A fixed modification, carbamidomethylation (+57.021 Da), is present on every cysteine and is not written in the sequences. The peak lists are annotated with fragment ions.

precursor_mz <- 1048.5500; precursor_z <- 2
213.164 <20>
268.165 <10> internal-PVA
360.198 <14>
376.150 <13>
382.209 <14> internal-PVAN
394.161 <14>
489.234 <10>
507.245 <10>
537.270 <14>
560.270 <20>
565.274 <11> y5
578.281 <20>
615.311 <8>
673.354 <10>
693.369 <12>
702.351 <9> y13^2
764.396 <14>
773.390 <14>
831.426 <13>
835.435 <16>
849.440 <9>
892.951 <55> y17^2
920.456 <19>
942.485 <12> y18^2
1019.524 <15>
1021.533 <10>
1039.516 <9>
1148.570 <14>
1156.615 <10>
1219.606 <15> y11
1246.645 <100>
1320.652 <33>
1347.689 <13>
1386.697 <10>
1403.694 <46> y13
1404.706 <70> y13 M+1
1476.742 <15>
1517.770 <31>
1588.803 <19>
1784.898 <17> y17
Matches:
1. IVVPVANPSNEQGLITMASR	0.85
Calculated monoisotopic mass: 2095.1096 Da | Precursor mass error: -11.5 ppm | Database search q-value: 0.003 | Stretches of unproven order: I1-V2, P4-N7, P8-S9, N10-I15, T16-R20

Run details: Sample details: organism: Synechococcus; treatment: cyanophage infection. Digestion enzyme: trypsin. Fragment spectra were generated by HCD and measured on Q Exactive.